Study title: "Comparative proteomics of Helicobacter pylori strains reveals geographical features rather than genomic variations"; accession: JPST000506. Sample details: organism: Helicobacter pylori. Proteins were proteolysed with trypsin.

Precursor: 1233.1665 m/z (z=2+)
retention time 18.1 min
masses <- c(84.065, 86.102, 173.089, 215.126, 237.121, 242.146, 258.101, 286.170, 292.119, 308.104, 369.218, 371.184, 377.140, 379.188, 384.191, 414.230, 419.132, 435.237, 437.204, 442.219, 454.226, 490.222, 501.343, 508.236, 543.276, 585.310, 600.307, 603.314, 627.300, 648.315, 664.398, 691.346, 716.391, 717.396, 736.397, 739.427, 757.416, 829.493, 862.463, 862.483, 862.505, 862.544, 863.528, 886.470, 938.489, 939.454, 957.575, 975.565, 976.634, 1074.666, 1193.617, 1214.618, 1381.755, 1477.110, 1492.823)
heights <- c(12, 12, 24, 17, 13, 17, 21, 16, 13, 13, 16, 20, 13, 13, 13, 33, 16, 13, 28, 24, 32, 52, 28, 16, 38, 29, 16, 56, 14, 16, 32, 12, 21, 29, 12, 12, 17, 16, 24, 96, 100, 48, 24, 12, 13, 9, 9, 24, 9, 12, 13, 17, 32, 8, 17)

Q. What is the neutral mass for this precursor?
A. With 1.00728 as the proton mass, (m/z − 1.00728) × 2 = 2464.318 Da.

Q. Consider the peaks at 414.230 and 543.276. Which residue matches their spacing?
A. Spacing 129.046 -> glutamate (E), residue mass 129.043.

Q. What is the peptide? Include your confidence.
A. TALQELTQAQFC(+57.02)VIPTYQLLK, probability 0.99

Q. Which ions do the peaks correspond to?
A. b2 = 173.09; b3 = 286.17; b4 = 414.23; PTYQ internal = 490.22; y4 = 501.34; b5 = 543.28; PTYQL internal = 603.31; y5 = 664.40; PTYQLL internal = 716.39; b7-H2O = 739.43; b7 = 757.42; y7 = 862.51; b9-H2O = 938.49; b9-NH3 = 939.45; y8-H2O = 957.58; y8 = 975.57; y9 = 1074.67; b11-NH3 = 1214.62; y11 = 1381.76; y12-NH3 = 1492.82